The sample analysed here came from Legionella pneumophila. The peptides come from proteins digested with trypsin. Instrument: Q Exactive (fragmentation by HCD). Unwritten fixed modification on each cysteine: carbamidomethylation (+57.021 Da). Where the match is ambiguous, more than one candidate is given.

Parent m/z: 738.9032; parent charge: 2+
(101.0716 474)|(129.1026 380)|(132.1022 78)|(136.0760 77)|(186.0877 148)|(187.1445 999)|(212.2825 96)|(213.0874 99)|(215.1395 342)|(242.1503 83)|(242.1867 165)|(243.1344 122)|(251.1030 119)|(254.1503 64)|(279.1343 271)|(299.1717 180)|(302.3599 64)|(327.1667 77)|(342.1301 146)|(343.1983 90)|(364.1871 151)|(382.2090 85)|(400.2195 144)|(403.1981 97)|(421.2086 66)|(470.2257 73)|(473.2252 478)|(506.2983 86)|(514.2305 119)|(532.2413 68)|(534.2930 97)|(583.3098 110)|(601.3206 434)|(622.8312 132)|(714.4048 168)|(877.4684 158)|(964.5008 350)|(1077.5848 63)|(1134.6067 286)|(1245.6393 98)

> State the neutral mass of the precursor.
1475.792 Da, calculated as (m/z − 1.00728) × 2.

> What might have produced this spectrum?
TLQGLSYLKPDEL (0.99)

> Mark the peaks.
101.0716  imm. Q
132.1022  y1
136.0760  imm. Y
186.0877  int. QG
187.1445  a2
213.0874  int. PD
215.1395  b2
242.1503  int. LQ
242.1867  int. LK
243.1344  y2-H2O
251.1030  int. SY
299.1717  int. LQG
342.1301  int. PDE
343.1983  b3
364.1871  int. LSY
382.2090  b4-H2O
400.2195  b4
421.2086  int. GLSY
470.2257  int. KPDE
473.2252  y4
583.3098  b6-NH3
601.3206  y5
622.8312  y11-H2O 2+
714.4048  y6
877.4684  y7
964.5008  y8
1077.5848  y9
1134.6067  y10
1245.6393  y11-NH3

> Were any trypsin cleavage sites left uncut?
None were missed.